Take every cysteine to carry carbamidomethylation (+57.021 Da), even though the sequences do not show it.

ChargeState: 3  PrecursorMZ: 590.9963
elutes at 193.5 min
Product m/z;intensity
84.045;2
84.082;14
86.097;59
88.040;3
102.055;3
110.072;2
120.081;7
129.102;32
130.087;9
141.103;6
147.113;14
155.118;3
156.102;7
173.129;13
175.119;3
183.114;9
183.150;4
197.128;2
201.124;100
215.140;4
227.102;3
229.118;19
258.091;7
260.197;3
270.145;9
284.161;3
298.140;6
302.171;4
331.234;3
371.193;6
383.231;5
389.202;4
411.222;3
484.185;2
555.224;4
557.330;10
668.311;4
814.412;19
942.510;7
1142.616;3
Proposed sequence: DILSSITVKPCPEAIK
Estimated probability: 99%
Molecular formula: C78H135N19O25S
Error: +4.1 ppm
Share of listed intensity explained: 82%
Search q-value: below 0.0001
Protein: CD9 antigen (CD9, P40239)
Position in protein: 169-184
Taxon: Felis catus
Measured neutral mass: 1769.967 Da
Order not fixed by the main ion series: D1-I2, L3-I6, T7-V8, P10-C11, P12-E13
Ions assigned: 84.045 immonium E-H2O | 84.082 immonium K-NH3 | 86.097 immonium L/I | 88.040 a(1) | 102.055 immonium E | 129.102 y(1)-H2O | 130.087 y(1)-NH3 | 147.113 y(1) | 197.128 internal-IT-H2O | 201.124 a(2) | 215.140 internal-IT | 227.102 internal-PE | 229.118 b(2) | 258.091 internal-PC | 260.197 y(2) | 284.161 internal-SIT-H2O | 298.140 internal-PEA | 302.171 internal-SIT | 331.234 y(3) | 389.202 internal-SSIT | 411.222 b(4)-H2O | 484.185 internal-PCPE | 555.224 internal-PCPEA | 557.330 y(5) | 668.311 internal-PCPEAI | 814.412 y(7) | 942.510 y(8) | 1142.616 y(10)

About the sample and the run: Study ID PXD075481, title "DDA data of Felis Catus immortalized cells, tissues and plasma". Material from Felis catus was analysed. The proteins had been digested by trypsin. Mass spectrometer: Q Exactive HF. Fragmentation method: HCD.